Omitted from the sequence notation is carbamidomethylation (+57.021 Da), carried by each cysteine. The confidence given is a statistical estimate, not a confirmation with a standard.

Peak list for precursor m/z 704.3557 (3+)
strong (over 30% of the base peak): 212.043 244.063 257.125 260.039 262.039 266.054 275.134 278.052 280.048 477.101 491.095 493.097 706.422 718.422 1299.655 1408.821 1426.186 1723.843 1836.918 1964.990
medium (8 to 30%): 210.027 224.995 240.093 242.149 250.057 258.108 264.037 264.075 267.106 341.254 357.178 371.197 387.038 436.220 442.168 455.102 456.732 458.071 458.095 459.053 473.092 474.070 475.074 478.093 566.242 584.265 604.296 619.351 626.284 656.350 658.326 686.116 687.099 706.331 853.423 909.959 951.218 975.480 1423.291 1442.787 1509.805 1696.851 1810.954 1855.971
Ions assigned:
275.134  y2+ +QQ
604.296  y5+ +SEL
341.254  b3+ +KLV
619.351  b5+ +YD
718.422  b6+ +V
1723.843  b15+
1836.918  b16+ +L
1964.990  b17+ +Q
257.125  y2-H2O+
258.108  y2-NH3+
371.197  y3-NH3+
853.423  b15-H2O++
909.959  b16-H2O++
Putative peptide: KLVYDVCSGM[+15.9949]KPISELQQ 90%
Mods: oxidation on M10
Formula: C91H151N23O30S2
Bond coverage: 7 of 17
Protein: Small ribosomal subunit protein mS46 (RSM28, Q03430)
Protein's organism: Saccharomyces cerevisiae
Observed mass: 2110.045 Da
Residues the ladder does not order: K1-V3, Y4-D5, C7-I13, S14-E15

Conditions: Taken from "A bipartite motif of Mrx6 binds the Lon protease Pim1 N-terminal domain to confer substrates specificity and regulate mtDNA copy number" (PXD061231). Sample source (organism): Saccharomyces cerevisiae. Recorded for this sample: material: mitochondria. Proteins were cut into peptides with trypsin. The experiment used impact II as its mass spectrometer. Fragments with a clear isotope pattern were recalculated as singly charged ions.